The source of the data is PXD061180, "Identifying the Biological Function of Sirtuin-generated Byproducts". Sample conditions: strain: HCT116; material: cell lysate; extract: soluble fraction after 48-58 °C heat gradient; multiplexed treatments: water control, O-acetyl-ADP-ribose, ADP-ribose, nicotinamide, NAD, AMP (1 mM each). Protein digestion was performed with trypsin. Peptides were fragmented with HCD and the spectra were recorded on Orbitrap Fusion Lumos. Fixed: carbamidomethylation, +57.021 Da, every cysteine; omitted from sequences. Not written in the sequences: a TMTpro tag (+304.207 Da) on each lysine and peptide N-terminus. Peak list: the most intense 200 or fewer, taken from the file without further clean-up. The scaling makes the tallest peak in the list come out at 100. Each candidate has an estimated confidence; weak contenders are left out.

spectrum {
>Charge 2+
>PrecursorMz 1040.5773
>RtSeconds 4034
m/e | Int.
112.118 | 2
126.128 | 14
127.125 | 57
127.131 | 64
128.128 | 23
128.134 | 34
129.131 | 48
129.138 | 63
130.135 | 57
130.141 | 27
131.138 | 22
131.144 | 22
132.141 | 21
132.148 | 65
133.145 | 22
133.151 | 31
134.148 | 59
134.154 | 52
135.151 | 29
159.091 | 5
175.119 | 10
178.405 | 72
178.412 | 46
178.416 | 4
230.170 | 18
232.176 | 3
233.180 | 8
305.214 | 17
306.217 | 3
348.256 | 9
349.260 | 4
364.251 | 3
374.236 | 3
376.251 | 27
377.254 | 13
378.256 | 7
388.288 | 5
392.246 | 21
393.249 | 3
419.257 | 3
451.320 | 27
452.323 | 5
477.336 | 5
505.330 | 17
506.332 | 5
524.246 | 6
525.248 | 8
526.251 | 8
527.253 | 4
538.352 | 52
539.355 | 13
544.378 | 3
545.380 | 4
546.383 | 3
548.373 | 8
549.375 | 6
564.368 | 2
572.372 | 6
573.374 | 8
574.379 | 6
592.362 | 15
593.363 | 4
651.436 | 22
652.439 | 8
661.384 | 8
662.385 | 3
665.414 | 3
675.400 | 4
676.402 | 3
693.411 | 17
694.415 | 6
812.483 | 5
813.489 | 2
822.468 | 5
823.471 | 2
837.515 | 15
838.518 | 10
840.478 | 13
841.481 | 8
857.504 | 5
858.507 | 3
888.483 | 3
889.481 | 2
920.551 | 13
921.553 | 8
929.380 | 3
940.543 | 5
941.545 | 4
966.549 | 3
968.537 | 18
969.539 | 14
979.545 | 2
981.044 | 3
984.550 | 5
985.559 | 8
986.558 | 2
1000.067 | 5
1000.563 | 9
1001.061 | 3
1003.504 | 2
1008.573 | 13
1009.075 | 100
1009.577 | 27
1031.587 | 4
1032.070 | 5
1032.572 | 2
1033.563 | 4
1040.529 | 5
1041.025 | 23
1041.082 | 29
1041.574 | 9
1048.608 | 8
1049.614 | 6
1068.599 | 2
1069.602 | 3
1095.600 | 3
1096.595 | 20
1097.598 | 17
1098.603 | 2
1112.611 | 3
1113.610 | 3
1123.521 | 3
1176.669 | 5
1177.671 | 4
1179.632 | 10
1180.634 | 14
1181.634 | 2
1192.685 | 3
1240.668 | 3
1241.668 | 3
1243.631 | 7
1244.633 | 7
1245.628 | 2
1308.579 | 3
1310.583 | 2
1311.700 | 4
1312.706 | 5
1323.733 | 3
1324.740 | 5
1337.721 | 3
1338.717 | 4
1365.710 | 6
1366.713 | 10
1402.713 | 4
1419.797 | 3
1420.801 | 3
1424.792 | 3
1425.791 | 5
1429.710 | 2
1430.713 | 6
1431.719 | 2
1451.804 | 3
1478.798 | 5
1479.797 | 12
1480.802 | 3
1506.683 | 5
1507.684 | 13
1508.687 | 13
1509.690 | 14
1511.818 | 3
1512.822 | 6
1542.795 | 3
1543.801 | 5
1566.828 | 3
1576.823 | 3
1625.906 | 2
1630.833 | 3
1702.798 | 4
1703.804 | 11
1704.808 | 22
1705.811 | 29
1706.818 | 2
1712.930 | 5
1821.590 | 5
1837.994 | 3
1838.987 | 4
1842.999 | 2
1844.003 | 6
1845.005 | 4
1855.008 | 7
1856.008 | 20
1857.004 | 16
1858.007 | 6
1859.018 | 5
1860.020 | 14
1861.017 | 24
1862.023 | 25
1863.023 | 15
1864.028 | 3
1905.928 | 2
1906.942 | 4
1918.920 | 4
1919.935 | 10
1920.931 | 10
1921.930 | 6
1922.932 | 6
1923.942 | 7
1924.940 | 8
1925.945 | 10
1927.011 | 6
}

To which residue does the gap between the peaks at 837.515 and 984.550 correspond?
Taking the difference yields 147.035, in agreement with methionine (M) with oxidation, residue mass 147.035.

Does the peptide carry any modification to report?
Yes. The peptide carries the following: oxidation on M8.

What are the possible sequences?
SLSTFQQM[Oxidation]WISK
Estimated probability: 0.99
Alternative assignments: none found

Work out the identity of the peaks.
y1 (451.320) | y2 (538.352) | y3 (651.436) | y4 (837.515) | y5 (984.550) | y6 (1112.611) | y7 (1240.668) | b1 (392.246) | b2 (505.330) | b3 (592.362) | b4 (693.411) | b5 (840.478) | b6 (968.537) | b7 (1096.595) | b8 (1243.631) | b9 (1429.710) | b10 (1542.795) | y5-CH4SO (920.551) | y6-CH4SO (1048.608) | y7-CH4SO (1176.669) | y8-CH4SO (1323.733) | y9-CH4SO (1424.792) | y10-CH4SO (1511.818) | b4-H2O (675.400) | b5-H2O (822.468) | b8-CH4SO (1179.632) | b9-CH4SO (1365.710) | b10-CH4SO (1478.798) | a1 (364.251) | a2 (477.336) | a3 (564.368) | a4 (665.414) | a5 (812.483) | a6 (940.543) | a7 (1068.599) | precursor-CH4SO 2+ (1008.573) | immonium W (159.091) | tag ion (305.214) | tag reporter (126.128) | tag reporter (127.125) | tag reporter (127.131) | tag reporter (128.128) | tag reporter (128.134) | tag reporter (129.131) | tag reporter (129.138) | tag reporter (130.135) | tag reporter (130.141) | tag reporter (131.138) | tag reporter (131.144) | tag reporter (132.141) | tag reporter (132.148) | tag reporter (133.145) | tag reporter (133.151) | tag reporter (134.148) | tag reporter (134.154) | tag reporter (135.151) | tag ion isotope (306.217) | b1 isotope (393.249) | y1 isotope (452.323) | b2 isotope (506.332) | y2 isotope (539.355) | b3 isotope (593.363) | y3 isotope (652.439) | b4-H2O isotope (676.402) | b4 isotope (694.415) | a5 isotope (813.489) | b5-H2O isotope (823.471) | y4 isotope (838.518) | b5 isotope (841.481) | y5-CH4SO isotope (921.553) | a6 isotope (941.545) | b6 isotope (969.539) | y6-CH4SO isotope (1049.614) | a7 isotope (1069.602) | b7 isotope (1097.598) | b7 2nd isotope (1098.603) | y6 isotope (1113.610) | y7-CH4SO isotope (1177.671) | b8-CH4SO isotope (1180.634) | b8-CH4SO 2nd isotope (1181.634) | y7 isotope (1241.668) | b8 isotope (1244.633) | b8 2nd isotope (1245.628) | y9-CH4SO isotope (1425.791) | b10 isotope (1543.801)

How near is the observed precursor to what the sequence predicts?
From the calculated m/z, 1040.5733, an error of +3.9 ppm follows.